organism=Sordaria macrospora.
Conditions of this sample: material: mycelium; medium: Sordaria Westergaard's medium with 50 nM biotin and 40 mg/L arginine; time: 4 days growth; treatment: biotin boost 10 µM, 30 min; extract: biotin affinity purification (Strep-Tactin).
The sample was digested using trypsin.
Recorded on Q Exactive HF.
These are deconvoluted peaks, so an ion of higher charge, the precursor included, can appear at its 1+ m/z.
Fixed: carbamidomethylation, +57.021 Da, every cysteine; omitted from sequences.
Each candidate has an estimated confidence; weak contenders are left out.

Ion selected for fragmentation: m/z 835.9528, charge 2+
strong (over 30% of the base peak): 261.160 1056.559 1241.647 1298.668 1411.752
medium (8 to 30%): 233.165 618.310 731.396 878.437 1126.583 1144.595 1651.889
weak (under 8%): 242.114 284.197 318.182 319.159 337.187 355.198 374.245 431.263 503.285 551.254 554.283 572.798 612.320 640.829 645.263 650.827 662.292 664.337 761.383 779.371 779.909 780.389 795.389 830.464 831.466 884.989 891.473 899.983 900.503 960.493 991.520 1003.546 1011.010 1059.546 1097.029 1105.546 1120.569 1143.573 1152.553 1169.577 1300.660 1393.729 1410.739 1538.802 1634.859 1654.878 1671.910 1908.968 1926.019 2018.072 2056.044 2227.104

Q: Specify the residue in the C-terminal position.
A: K = lysine.

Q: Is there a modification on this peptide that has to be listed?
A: No modifications to list.

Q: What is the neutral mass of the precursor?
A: Computed: 1669.891 Da. Method: (m/z − 1.00728) × 2.

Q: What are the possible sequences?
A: IFIGPSPEVIDALGDK - very strong

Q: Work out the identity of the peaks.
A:
a2: 233.17
int GPS: 242.11
b2: 261.16
int FIG: 318.18
y3: 319.16
int IGPS: 355.20
b3: 374.25
b4: 431.26
y5: 503.29
int PEVID: 554.28
y12-NH3 2+: 612.32
y6: 618.31
y13-NH3 2+: 640.83
y7: 731.40
y8: 830.46
y10: 1056.56
y14-NH3: 1393.73
y14: 1410.74

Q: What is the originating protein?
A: Pyruvate carboxylase (SMACR_05967, A0A8S8ZUM7), residues 124 to 139.

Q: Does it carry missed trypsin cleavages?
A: No site was missed.